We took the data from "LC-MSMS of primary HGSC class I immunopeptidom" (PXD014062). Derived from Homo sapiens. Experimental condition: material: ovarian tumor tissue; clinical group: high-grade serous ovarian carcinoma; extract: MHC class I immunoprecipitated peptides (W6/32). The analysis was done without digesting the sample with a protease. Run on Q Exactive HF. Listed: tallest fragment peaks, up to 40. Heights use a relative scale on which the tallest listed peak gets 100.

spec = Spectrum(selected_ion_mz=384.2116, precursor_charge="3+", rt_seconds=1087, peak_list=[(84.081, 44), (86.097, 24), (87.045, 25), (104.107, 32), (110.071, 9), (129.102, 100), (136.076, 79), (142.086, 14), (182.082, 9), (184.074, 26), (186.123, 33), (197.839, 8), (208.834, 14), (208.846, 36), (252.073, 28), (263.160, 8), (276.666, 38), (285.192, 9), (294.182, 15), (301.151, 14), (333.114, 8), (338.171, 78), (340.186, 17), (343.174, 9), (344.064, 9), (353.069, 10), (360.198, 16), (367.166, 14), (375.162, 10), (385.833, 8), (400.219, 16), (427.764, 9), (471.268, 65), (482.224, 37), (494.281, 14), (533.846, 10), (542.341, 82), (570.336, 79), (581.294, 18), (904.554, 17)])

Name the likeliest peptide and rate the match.
ARDKVVGKDY
Est. probability: 99%

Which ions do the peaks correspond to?
84.081	imm K-NH3
136.076	imm Y
182.082	y(1)
276.666	b(5)-H2O++
285.192	int. VGK
301.151	int. GKD
343.174	b(3)
400.219	int. VGKD
427.764	b(8)++
471.268	b(4)
482.224	y(4)
542.341	a(5)
570.336	b(5)
581.294	y(5)

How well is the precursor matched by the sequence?
Using the theoretical m/z of 384.2120, one obtains an error of -1.1 ppm.

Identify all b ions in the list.
b3, b4, b5 and b8.

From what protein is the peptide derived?
F-actin-capping protein subunit beta (CAPZB, P47756), residues 50 to 59.

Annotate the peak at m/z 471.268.
The ion observed at m/z 471.268 is b(4). It represents the first 4 residues (ARDK), charge 1+.